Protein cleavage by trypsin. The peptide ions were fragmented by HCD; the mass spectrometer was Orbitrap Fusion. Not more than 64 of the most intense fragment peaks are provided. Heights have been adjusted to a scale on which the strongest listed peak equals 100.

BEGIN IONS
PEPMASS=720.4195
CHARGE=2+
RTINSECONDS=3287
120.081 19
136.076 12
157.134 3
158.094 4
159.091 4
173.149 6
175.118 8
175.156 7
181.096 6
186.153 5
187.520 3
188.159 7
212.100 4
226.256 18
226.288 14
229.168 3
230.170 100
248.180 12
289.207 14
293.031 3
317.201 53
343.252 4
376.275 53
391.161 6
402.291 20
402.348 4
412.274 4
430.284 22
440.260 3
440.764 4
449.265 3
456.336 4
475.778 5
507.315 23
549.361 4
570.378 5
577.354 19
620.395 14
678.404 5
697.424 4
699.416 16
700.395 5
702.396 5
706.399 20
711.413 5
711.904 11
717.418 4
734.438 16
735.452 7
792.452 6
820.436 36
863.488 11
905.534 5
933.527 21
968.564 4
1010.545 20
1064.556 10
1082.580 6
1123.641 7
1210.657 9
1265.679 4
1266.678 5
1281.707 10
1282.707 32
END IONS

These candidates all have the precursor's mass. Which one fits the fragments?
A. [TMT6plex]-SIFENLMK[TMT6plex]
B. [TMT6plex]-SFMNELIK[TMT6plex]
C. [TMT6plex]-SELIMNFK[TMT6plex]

A, which is [TMT6plex]-SIFENLMK[TMT6plex].

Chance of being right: 99%
Matched peaks: 230.17 intact tag, 317.20 b1, 376.28 y1, 820.44 b5, 507.32 y2, 430.28 b2, 933.53 b6, 402.29 a2, 706.40 b4, 1010.55 y6, 120.08 imm(F), 577.35 b3, 734.44 y4, 620.40 y3, 289.21 a1, 863.49 y5, 711.90 parent-NH3^2, 1064.56 b7, 1123.64 y7, 391.16 int FEN, 678.40 a4, 711.41 parent-H2O^2, 549.36 a3, 412.27 b2-H2O, 717.42 y4-NH3